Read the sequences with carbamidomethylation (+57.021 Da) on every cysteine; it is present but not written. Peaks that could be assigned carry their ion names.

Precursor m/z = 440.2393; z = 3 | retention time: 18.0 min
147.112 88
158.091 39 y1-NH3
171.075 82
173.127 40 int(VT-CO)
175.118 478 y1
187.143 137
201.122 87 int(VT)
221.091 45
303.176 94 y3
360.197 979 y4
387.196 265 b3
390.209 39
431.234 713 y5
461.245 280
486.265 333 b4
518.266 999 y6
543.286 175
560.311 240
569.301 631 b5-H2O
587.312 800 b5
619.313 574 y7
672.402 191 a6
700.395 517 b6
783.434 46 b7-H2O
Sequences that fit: {"RTEVTLTSAGGAR": "99%"}
Bond coverage: 9 of 12; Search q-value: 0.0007; Neutral mass: 1317.696 Da; Residues the ladder does not order: R1-E3, G11-A12

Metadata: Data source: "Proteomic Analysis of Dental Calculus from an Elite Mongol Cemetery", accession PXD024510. Digestion was done with trypsin. The mass spectrometer was Q Exactive.